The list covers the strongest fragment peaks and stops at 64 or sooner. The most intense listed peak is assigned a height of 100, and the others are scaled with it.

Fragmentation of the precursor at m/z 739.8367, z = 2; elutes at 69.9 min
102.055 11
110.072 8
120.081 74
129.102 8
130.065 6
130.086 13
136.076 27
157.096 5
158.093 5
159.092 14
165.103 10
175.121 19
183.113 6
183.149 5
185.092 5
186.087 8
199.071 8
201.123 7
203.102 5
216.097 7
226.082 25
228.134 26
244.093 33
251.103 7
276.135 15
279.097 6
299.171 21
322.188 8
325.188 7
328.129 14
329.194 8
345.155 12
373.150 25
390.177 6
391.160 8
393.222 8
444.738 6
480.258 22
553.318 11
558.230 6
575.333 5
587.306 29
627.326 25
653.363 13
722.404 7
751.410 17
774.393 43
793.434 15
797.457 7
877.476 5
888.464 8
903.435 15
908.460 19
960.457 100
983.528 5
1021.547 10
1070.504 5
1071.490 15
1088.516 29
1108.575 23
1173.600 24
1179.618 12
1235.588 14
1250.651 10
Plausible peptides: {"ENFQGEFFSAFR": "secure"}
Molecular formula: C69H91N17O20
Mass error: -2.6 ppm
Intensity explained: 54%
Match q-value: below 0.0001
Observed mass: 1477.659 Da
Marked peaks:
y_8: 960.457
Imm-F: 120.081
y_6: 774.393
b_2: 244.093
y_9: 1088.516
y_5: 627.326
b_2-H2O: 226.082
b_3-H2O: 373.150
y_4: 480.258
y_1: 175.121
internal-FQ: 276.135
y_7: 903.435
y_9-NH3: 1071.490
y_10: 1235.588
a_1: 102.055
y_2: 322.188
y_3: 393.222
internal-QG: 186.087
b_3: 391.160
a_2: 216.097
b_5-H2O: 558.230
internal-NFQ: 390.177
y_1-NH3: 158.093
y_9-H2O: 1070.504

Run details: The sample was obtained from Maribacter sp. MAR_2009_72. Sample conditions: strain: MAR_2009_72 (DSM 29384); material: cells; medium: HaHa_100V with 0.3 g/L casamino acids; treatment: galactose; dose: 2 g/L; time: harvest at OD600 0.25. Cleavage enzyme: trypsin. Peptides were fragmented with HCD and the spectra were recorded on Q Exactive HF.